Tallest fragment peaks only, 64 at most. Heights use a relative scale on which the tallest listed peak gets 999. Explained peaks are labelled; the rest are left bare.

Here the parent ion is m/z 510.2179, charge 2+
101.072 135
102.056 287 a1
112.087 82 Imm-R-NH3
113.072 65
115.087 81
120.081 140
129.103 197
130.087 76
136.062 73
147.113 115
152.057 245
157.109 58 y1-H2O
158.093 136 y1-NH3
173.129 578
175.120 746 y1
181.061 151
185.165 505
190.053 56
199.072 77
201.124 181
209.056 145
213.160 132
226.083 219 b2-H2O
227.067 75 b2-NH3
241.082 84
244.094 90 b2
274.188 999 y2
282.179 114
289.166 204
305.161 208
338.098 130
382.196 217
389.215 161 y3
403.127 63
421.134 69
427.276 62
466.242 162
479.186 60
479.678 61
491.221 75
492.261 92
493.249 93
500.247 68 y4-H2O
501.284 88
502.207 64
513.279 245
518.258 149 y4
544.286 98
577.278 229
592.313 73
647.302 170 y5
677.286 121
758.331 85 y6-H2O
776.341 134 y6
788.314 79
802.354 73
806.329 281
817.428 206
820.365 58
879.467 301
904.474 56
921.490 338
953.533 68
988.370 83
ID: ENEEEDVR, very high, 99%
Precursor error: +0.9 ppm | Backbone bonds with an ion: 6 of 7 | Residues the ladder does not order: E1-N2

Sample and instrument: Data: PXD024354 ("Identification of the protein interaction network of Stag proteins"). The biological material was derived from Homo sapiens. The study maps chromatin-bound STAG1 (SA1) interaction partners in HCT116 cells with and without acute auxin-induced RAD21 (cohesin) degradation. SA1 immunoprecipitations from untreated, auxin-treated, control siRNA and SA1 siRNA cells, plus IgG mock pulldowns, were compared by label-free quantification in three biological replicates. Conditions of this sample: strain: HCT116 RAD21-mAID-mClover OsTIR1; material: chromatin-bound protein immunoprecipitate. The protease used was trypsin. Analysis was carried out on Q Exactive. Fragments with a clear isotope pattern were recalculated as singly charged ions.